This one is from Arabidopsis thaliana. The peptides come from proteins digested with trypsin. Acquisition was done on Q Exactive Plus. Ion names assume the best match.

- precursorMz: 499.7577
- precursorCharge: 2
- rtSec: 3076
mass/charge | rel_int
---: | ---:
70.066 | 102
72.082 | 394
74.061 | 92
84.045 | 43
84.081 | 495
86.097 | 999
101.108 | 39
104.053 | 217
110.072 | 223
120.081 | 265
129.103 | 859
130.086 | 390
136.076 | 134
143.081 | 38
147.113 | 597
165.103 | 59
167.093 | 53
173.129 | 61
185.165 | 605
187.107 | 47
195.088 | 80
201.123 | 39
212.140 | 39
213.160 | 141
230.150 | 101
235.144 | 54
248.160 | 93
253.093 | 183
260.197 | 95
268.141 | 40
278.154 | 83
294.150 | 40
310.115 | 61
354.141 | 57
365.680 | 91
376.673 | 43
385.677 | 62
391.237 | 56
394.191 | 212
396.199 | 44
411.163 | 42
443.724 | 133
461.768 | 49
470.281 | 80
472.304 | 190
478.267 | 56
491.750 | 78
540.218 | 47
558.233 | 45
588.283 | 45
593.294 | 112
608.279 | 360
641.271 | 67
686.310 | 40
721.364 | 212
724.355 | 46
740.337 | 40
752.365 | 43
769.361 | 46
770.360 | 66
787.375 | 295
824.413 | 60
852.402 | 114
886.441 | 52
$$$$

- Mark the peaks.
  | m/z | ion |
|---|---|
| 70.07 | imm P |
| 84.05 | a1 |
| 84.08 | imm K-NH3 |
| 86.10 | imm L/I |
| 101.11 | imm K |
| 104.05 | imm M |
| 129.10 | y1-H2O |
| 130.09 | y1-NH3 |
| 147.11 | y1 |
| 268.14 | b2 |
| 278.15 | y2 |
| 391.24 | y3 |
| 396.20 | b3 |
| 608.28 | b5 |
| 721.36 | b6 |
| 824.41 | a7 |
| 852.40 | b7 |

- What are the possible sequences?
  (-17.03)-QRQPDLMK
How sure: almost certain

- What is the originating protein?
  Protein REDUCED CHLOROPLAST COVERAGE 3 (REC3, F4HZK4), residues 1222 to 1229 (shared; other genes: 3).

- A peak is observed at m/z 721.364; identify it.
  That's b6 at m/z 721.364, in other words the first 6 residues (QRQPDL), charge 1+.

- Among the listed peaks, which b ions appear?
  b2, b3, b5, b6 and b7.

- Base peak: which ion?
  At m/z 86.097 the ion is imm L/I, which denotes the immonium ion of leucine or isoleucine.